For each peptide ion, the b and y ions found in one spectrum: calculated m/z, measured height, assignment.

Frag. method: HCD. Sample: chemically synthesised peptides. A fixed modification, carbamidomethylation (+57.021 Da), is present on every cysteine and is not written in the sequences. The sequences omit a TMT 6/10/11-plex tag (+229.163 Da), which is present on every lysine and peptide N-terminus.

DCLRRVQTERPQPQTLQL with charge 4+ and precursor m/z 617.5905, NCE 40
132.102	100	y1
260.160	17	y2
310.843	6	b5^3
345.197	59	b1
387.710	7	b4^2
420.234	2	b8^3
463.249	9	b9^3
465.761	7	b5^2
505.228	9	b2
515.295	11	b6^2
547.633	30	b11^3
565.316	4	y14^3
590.319	19	b12^3
622.670	41	b13^3
665.357	65	b14^3
694.369	13	b9^2
699.039	57	b15^3
736.734	28	b16^3
774.413	9	b4
779.420	11	b17^3
820.946	6	b11^2

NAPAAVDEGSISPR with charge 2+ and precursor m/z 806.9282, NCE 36
175.119	8	y1
272.172	15	y2
344.213	79	b1
359.204	8	y3
415.250	81	b2
472.288	3	y4
512.303	4	b3
559.320	1	y5
583.340	13	b4
599.807	3	y12^2
616.341	32	y6
635.325	1	y13^2
654.377	20	b5
745.384	80	y7
753.446	20	b6
860.411	13	y8
868.473	39	b7
959.479	9	y9
997.515	12	b8
1030.516	13	y10
1054.537	5	b9
1101.553	10	y11
1141.569	14	b10
1198.606	100	y12
1254.653	5	b11
1269.643	25	y13
1341.685	7	b12

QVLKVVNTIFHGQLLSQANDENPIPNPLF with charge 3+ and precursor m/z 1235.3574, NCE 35
120.081	13	immonium F
279.170	13	y2
358.229	13	b1
376.223	100	y3
457.297	11	b2
490.266	8	y4
513.857	5	b5^2
563.392	7	b6^2
570.381	12	b3
587.319	45	y5
670.937	9	b8^2
727.479	12	b9^2
797.456	6	y7
801.013	21	b10^2
869.543	19	b11^2
898.053	15	b12^2
927.639	15	b4
962.083	39	b13^2
1018.625	43	b14^2
1026.708	14	b5
1075.167	41	b15^2
1118.683	9	b16^2
1125.776	10	b6
1182.712	19	b17^2
1218.231	13	b18^2
1275.252	10	b19^2
1332.766	31	b20^2
1340.867	8	b8
1397.287	10	b21^2
1453.951	9	b9
1502.835	18	b23^2
1738.078	6	b11

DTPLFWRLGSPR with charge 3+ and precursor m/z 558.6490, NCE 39
175.119	48	y1
265.158	2	y5^2
272.172	15	y2
343.209	4	y6^2
345.197	48	b1
359.204	10	y3
416.225	52	y4
436.248	11	y7^2
446.245	100	b2
509.783	5	y8^2
529.309	77	y5
543.298	6	b3
566.325	2	y9^2
573.319	30	b7^2
614.851	31	y10^2
629.861	2	b8^2
656.382	88	b4
658.372	14	b9^2
665.375	97	y11^2
685.410	1	y6
701.888	32	b10^2
750.414	10	b11^2
803.450	37	b5
871.490	2	y7
989.529	2	b6

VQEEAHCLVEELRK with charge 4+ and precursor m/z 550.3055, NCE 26
323.234	96	y3^2
329.239	3	b1
376.276	5	y1
387.755	16	y4^2
425.915	2	y8^3
452.277	4	y5^2
457.297	4	b2
462.243	33	b6^2
471.601	50	y9^3
495.280	67	y10^3
501.811	17	y6^2
538.294	19	y11^3
542.258	24	b7^2
558.353	43	y7^2
586.340	17	b3
598.800	14	b8^2
608.315	2	b13^3
623.995	2	y13^3
638.368	100	y8^2
648.334	10	b9^2
706.898	26	y9^2
712.856	20	b10^2
715.382	38	b4
742.416	8	y10^2
777.377	62	b11^2
786.419	37	b5
806.938	2	y11^2
923.478	2	b6

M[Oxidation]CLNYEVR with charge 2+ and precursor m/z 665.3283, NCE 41
175.119	78	y1
274.187	100	y2
377.206	3	b1
403.230	4	y3
537.236	7	b2
566.293	6	y4
650.320	3	b3
680.336	7	y5
764.363	10	b4
793.420	28	y6
927.427	3	b5
953.451	19	y7
1056.469	2	b6

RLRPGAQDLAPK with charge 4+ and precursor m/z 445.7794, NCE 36
237.168	26	y2^2
336.880	4	b7^3
375.223	88	b8^3
376.276	30	y1
386.271	1	b1
412.917	2	b9^3
440.788	3	b6^2
473.328	64	y2
504.817	5	b7^2
544.366	4	y3
562.330	100	b8^2
563.327	15	y9^2
618.872	13	b9^2
654.391	4	b10^2

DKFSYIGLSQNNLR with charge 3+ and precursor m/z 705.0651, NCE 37
175.119	55	y1
288.203	10	y2
345.197	32	b1
351.731	16	b2^2
402.246	6	y3
425.265	16	b3^2
468.781	71	b4^2
516.289	13	y4
550.313	84	b5^2
606.855	35	b6^2
635.366	74	b7^2
644.347	10	y5
691.908	29	b8^2
731.379	39	y6
735.424	16	b9^2
799.453	6	b10^2
844.464	16	y7
849.523	3	b3
856.475	6	b11^2
884.999	19	y13^2
901.485	100	y8
913.496	6	b12^2
936.555	6	b4
970.038	19	b13^2
1014.569	29	y9
1099.619	10	b5
1177.632	16	y10
1212.703	3	b6
1264.664	16	y11
1269.724	3	b7
1411.733	10	y12

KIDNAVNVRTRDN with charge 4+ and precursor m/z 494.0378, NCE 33
294.218	12	b1^2
350.760	8	b2^2
408.273	54	b3^2
465.295	65	b4^2
500.813	100	b5^2
505.237	8	y4
522.781	8	y9^2
550.347	19	b6^2
579.802	15	y10^2
637.316	4	y11^2